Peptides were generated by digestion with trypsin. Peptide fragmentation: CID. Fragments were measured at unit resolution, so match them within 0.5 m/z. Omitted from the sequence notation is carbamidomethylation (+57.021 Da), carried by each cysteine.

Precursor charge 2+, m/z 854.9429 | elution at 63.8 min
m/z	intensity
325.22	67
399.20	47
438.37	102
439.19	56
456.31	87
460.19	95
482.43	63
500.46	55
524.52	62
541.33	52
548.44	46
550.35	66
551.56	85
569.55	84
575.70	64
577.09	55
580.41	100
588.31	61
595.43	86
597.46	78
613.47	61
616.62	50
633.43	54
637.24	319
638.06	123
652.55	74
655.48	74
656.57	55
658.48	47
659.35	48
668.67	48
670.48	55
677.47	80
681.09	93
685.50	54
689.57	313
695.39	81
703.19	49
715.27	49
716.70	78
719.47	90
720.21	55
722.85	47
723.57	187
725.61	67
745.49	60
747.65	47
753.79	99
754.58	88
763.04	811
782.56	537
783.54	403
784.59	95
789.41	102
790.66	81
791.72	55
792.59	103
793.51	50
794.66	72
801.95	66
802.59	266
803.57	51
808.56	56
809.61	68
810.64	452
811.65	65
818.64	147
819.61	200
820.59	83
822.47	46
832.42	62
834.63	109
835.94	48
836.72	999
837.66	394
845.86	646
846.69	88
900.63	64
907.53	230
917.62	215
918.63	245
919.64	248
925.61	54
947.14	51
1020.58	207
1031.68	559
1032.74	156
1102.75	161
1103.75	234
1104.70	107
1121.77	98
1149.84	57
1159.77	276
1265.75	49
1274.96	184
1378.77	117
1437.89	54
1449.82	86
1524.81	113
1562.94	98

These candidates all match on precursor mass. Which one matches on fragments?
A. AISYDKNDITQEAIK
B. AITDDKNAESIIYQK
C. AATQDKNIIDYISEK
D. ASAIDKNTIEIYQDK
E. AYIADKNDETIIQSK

Final answer: A, AISYDKNDITQEAIK. The number of matched b and y ions is 24 for A, 7 for B, 4 for C, 2 for D and 9 for E.

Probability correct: 99%
Identified fragments: 588.31 y(5), 689.57 y(6), 802.59 y(7), 917.62 y(8), 1031.68 y(9), 1159.77 y(10), 580.41 y(10)^2+, 1437.89 y(12), 719.47 y(12)^2+, 1524.81 y(13), 763.04 y(13)^2+, 819.61 y(14)^2+, 550.35 b(5), 792.59 b(7), 907.53 b(8), 1020.58 b(9), 1121.77 b(10), 1378.77 b(12), 1449.82 b(13), 1562.94 b(14), 900.63 y(8)-NH3, 810.64 y(14)-H2O^2+, 845.86 parent-H2O^2+, 793.51 b(7) M+1, 803.57 y(7) M+1, 1032.74 y(9) M+1